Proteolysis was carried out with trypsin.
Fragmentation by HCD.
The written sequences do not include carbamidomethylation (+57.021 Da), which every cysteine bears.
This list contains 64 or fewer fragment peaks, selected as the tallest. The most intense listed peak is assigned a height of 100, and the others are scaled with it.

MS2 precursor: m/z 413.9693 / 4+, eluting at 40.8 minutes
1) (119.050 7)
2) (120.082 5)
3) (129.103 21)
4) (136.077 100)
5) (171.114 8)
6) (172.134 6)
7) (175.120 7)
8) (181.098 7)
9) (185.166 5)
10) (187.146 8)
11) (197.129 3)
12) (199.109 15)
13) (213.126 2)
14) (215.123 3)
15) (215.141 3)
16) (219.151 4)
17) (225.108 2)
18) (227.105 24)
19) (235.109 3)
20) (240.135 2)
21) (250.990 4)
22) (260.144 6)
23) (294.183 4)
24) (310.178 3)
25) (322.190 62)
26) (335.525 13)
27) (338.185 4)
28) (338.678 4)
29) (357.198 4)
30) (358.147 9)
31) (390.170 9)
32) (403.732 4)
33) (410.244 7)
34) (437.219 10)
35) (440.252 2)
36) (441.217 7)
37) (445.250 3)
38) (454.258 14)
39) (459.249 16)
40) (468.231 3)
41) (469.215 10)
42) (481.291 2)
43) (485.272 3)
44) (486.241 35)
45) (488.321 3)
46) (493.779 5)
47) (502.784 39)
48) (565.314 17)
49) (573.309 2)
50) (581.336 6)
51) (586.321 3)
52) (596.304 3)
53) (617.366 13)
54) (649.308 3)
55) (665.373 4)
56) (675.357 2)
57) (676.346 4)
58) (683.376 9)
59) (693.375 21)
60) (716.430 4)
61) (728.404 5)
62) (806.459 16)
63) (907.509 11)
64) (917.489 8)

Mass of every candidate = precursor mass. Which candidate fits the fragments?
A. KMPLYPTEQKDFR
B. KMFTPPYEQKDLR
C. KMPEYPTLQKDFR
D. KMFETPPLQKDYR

KMPEYPTLQKDFR, choice C. The b and y ion matches total 7 for A, 3 for B, 15 for C and 4 for D.

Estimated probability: 99%
Annotated peaks:
  120.082 immonium F
  136.077 immonium Y
  171.114 int PT-CO
  175.120 y1
  181.098 int PT-H2O
  187.146 int TL-CO
  197.129 int TL-H2O
  199.109 int PT
  215.141 int TL
  227.105 int PE
  235.109 b4-NH3++
  260.144 b2
  322.190 y2
  335.525 y8+++
  338.185 y5-H2O++
  338.678 y5-NH3++
  357.198 b3
  358.147 int MPE
  390.170 int PEY
  403.732 y6++
  437.219 y3
  440.252 int PTLQ
  445.250 y7-H2O++
  454.258 y7++
  468.231 b4-H2O
  469.215 b4-NH3
  485.272 int LQKD
  486.241 b4
  493.779 y8-H2O++
  502.784 y8++
  565.314 y4
  649.308 b5
  675.357 y5-H2O
  676.346 y5-NH3
  683.376 int PTLQKD
  693.375 y5
  806.459 y6
  907.509 y7